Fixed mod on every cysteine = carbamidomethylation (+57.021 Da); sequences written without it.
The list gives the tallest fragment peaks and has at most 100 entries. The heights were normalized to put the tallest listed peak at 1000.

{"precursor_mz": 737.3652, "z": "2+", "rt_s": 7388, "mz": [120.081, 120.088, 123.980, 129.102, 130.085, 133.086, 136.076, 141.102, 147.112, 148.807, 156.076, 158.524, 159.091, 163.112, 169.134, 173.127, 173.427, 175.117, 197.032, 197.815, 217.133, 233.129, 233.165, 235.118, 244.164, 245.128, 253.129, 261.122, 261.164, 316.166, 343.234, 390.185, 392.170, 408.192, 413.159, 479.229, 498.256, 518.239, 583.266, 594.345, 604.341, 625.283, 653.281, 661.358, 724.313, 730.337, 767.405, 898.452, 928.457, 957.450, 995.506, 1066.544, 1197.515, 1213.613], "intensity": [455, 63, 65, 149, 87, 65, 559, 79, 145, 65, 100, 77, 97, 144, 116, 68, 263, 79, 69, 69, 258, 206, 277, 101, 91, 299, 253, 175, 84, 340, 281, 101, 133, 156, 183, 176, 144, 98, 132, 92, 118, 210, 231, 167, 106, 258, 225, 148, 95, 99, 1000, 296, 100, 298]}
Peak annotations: 147.112 (y1), 343.234 (y3), 604.341 (y6), 767.405 (y7), 898.452 (y8), 995.506 (y9), 498.256 (y9++), 1066.544 (y10), 1213.613 (y11), 261.122 (b2), 408.192 (b3), 479.229 (b4), 129.102 (y1-H2O), 130.085 (y1-NH3), 390.185 (b3-H2O), 233.129 (a2), 217.133 (internal PF-CO), 245.128 (internal PF), 316.166 (internal PFA), 120.081 (F immonium), 136.076 (Y immonium)
Call: YPFAPMYGGFPVK 0.99
PTMs: none; Molecular formula: C74H100N14O16S; Theoretical neutral mass: 1472.7162 Da; Precursor mass error: -0.3 ppm; Explained intensity: 58%; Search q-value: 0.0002; From protein: DGAT1/2-independent enzyme synthesizing storage lipids (TMEM68, Q96MH6); Residues: 261-273; Taxon: Homo sapiens; Neutral mass: 1472.716 Da; Order taken from the database: Y1-P2, G8-F10, P11-V12

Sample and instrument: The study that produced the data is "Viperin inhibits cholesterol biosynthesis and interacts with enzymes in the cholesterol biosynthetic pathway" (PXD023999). Taxon: Homo sapiens. Experimental condition: strain: HEK293T; material: cells; genotype: 3x-FLAG-viperin overexpression; treatment: anti-FLAG pull-down; extract: anti-FLAG immunoprecipitation. Digestion was done with trypsin. Acquired on Orbitrap Fusion with HCD.